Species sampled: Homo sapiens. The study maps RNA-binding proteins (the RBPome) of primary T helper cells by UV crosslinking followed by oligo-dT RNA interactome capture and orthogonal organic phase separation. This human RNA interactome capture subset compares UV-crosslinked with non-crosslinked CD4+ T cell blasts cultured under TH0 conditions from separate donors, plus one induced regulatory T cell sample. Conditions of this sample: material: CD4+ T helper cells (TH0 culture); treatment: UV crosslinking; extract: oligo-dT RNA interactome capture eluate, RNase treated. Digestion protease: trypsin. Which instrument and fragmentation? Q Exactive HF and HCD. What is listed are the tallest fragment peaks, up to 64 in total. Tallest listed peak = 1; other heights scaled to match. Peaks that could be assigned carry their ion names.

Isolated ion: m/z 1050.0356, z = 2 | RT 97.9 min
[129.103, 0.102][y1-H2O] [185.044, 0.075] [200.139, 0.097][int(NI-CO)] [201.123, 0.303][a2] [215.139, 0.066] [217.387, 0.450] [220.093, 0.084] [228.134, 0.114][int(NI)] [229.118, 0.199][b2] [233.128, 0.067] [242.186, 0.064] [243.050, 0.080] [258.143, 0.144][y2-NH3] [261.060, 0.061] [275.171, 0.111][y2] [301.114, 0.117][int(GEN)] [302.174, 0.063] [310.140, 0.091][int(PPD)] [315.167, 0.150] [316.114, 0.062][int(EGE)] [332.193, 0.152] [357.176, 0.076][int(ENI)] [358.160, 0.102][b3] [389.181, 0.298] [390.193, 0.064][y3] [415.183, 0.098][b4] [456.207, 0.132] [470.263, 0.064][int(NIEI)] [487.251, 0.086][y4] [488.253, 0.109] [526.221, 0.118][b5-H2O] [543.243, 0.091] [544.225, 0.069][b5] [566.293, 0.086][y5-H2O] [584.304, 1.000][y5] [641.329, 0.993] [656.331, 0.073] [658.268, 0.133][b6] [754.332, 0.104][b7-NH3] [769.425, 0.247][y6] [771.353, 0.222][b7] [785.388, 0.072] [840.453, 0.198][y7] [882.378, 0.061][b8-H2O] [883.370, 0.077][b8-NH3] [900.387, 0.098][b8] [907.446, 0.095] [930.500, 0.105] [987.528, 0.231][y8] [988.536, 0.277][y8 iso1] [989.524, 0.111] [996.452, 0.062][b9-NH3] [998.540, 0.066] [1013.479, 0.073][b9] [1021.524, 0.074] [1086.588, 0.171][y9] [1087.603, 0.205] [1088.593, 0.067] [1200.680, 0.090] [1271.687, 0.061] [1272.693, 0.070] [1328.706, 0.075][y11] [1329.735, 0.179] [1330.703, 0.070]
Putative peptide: DLEGENIEIVFAK[+57.0215]PPDQK
Match probability: 0.75
Competing matches: none of these - 0.25
Observed mass: 2098.057 Da